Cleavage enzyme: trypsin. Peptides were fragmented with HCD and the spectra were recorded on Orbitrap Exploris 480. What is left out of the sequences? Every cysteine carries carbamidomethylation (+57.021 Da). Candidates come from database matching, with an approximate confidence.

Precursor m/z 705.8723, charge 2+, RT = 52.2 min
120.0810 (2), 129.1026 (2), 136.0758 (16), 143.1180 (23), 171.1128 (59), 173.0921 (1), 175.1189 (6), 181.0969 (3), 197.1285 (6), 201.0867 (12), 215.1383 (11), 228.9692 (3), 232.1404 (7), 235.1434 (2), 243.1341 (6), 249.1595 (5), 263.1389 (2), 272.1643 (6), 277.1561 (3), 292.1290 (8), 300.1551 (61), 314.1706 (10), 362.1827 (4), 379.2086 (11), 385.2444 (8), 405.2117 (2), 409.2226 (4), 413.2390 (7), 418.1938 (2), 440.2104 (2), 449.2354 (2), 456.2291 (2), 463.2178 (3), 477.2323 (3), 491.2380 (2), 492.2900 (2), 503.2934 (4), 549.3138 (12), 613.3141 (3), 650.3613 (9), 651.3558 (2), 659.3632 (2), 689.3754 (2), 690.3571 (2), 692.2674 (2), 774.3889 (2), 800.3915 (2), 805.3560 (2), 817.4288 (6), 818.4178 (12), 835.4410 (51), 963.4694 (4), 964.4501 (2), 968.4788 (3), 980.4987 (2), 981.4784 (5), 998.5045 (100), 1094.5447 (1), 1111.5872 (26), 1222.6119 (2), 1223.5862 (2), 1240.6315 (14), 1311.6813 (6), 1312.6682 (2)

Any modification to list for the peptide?
No modification to report.

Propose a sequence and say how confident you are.
VAEIYQGTGIFGR
Estimated probability: 99%

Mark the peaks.
120.0810: imm(F)
136.0758: imm(Y)
143.1180: a2
171.1128: b2
173.0921: int AE-CO
175.1189: y1
201.0867: int AE
215.1383: int EI-CO
232.1404: y2
243.1341: int EI
249.1595: int IY-CO
277.1561: int IY
292.1290: int YQ
300.1551: b3
314.1706: int AEI
362.1827: y3-NH3
379.2086: y3
385.2444: a4
405.2117: int IYQ
409.2226: y8-H2O²⁺
413.2390: b4
477.2323: int AEIY
491.2380: y9-NH3²⁺
492.2900: y4
549.3138: y5
650.3613: y6
689.3754: y7-H2O
690.3571: y7-NH3
817.4288: y8-H2O
818.4178: y8-NH3
835.4410: y8
980.4987: y9-H2O
981.4784: y9-NH3
998.5045: y9
1111.5872: y10
1222.6119: y11-H2O
1240.6315: y11

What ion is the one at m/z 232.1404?
m/z 232.1404 is due to y2, that is, the last 2 residues (GR), charge 1+.

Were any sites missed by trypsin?
No missed sites.

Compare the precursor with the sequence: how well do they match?
Theoretical m/z 705.8724; mass error -0.2 ppm.